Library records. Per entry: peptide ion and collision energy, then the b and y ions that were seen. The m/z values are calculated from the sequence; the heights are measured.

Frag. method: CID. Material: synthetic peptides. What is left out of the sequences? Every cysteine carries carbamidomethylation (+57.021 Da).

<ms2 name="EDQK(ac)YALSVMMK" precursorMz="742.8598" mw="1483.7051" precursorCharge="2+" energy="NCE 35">
<mz>278.1533 354.6928 373.1354 390.2113 409.1938 445.7163 508.2622 543.2409 556.7958 595.2942 604.2868 620.8251 669.8071 678.3385 706.3043 708.3783 777.3414 779.4154 890.4254 942.4787 977.4575 1076.5259 1112.5842 1207.5664 1240.6428 1338.6068</mz>
<rel_int>9.0 10.0 3.0 1.0 36.0 1.0 31.0 12.0 5.0 100.0 1.0 21.0 5.0 6.0 14.0 50.0 9.0 93.0 19.0 89.0 7.0 4.0 18.0 6.0 1.0 6.0</rel_int>
<annotation>"y2" "y6++" "b3" "y7++" "y3" "b7++" "y4" "b4" "y9++" "y5" "b10++" "y10++" "b11++" "y11++" "b5" "y6" "b6" "y7" "b7" "y8" "b8" "b9" "y9" "b10" "y10" "b11"</annotation>
</ms2>

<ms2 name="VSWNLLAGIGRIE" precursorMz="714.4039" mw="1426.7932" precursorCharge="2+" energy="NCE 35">
<mz>261.1445 414.7505 417.2456 474.2671 487.2299 528.3140 584.3353 587.3511 600.3140 621.3537 640.8773 644.3726 664.8697 784.4352 828.4938 841.4567 941.5778 954.5407 1011.5622 1055.6207 1167.6633 1280.7473</mz>
<rel_int>17.2 1.7 27.6 100.0 3.4 6.9 100.0 17.2 17.2 12.1 86.2 93.1 3.4 25.9 43.1 10.3 10.3 41.4 17.2 8.6 62.1 5.2</rel_int>
<annotation>"y2" "y8++" "y3" "y4" "b4" "y10++" "b11++" "y5" "b5" "y11++" "b12++" "y6" "y12++" "b7" "y8" "b8" "y9" "b9" "b10" "y10" "b11" "b12"</annotation>
</ms2>

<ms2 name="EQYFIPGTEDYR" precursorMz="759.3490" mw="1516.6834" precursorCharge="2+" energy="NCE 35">
<mz>258.1085 338.1823 421.1718 568.2402 582.2518 630.7984 681.3243 740.3210 837.3737 950.4578 1097.5262 1180.5157 1260.5895</mz>
<rel_int>1.0 3.0 2.0 5.0 1.0 1.0 33.0 3.0 100.0 15.0 7.0 1.0 6.0</rel_int>
<annotation>"b2" "y2" "b3" "b4" "y4" "y10++" "b5" "y6" "y7" "y8" "y9" "b10" "y10"</annotation>
</ms2>

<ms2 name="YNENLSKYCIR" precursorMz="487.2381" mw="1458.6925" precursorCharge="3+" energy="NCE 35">
<mz>278.1135 288.2030 370.1996 407.1561 413.7156 470.2577 527.2791 591.8004 634.2831 648.8219 739.3920 826.4240</mz>
<rel_int>10.0 1.0 4.0 2.0 13.0 17.0 17.0 100.0 1.0 65.0 1.0 2.0</rel_int>
<annotation>"b2" "y2" "y5++" "b3" "y6++" "y7++" "y8++" "y9++" "b5" "y10++" "y5" "y6"</annotation>
</ms2>

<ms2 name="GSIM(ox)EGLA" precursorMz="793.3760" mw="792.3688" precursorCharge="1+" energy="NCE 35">
<mz>405.1802 534.2228 536.2385 591.2443 649.3225 704.3284</mz>
<rel_int>3.0 7.0 6.0 8.0 4.0 100.0</rel_int>
<annotation>"b4" "b5" "y5" "b6" "y6" "b7"</annotation>
</ms2>

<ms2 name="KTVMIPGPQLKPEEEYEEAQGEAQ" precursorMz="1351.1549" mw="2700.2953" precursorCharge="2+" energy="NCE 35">
<mz>460.2588 532.2361 573.3429 603.2733 670.3956 727.4171 732.3159 861.3585 920.9793 952.5284 985.5006 1024.4218 1050.0219 1064.9871 1065.6125 1085.5404 1121.5292 1149.5697 1153.4644 1178.0804 1193.7075 1236.5836 1242.6018 1278.1204 1282.5070 1287.1074 1290.7603 1419.8029 1508.6023 1548.8455 1636.6973 1677.8881 1749.7814 1840.9513 1969.9939 1974.8927</mz>
<rel_int>2.0 5.0 34.0 6.0 2.0 4.0 3.0 3.0 2.0 5.0 2.0 3.0 4.0 7.0 28.0 4.0 6.0 47.0 2.0 5.0 37.0 1.0 69.0 100.0 2.0 3.0 2.0 7.0 26.0 5.0 9.0 9.0 3.0 6.0 8.0 4.0</rel_int>
<annotation>"b4" "y5" "b5" "y6" "b6" "b7" "y7" "y8" "b16++" "b9" "b17++" "y9" "b18++" "y19++" "b10" "b19++" "y20++" "b20++" "y10" "b21++" "b11" "y22++" "b22++" "b23++" "y11" "y23++" "b12" "b13" "y13" "b14" "y14" "b15" "y15" "b16" "b17" "y17"</annotation>
</ms2>

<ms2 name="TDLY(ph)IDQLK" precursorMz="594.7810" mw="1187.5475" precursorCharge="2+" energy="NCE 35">
<mz>217.0819 260.1969 330.1660 388.2554 486.7437 503.2824 544.2572 573.1956 616.3665 686.2797 801.3066 859.3961 929.3652 972.4802 1042.4492 1087.5071</mz>
<rel_int>11.0 5.0 9.0 6.0 100.0 19.0 13.0 27.0 44.0 9.0 5.0 56.0 4.0 40.0 8.0 2.0</rel_int>
<annotation>"b2" "y2" "b3" "y3" "y7++" "y4" "y8++" "b4" "y5" "b5" "b6" "y6" "b7" "y7" "b8" "y8"</annotation>
</ms2>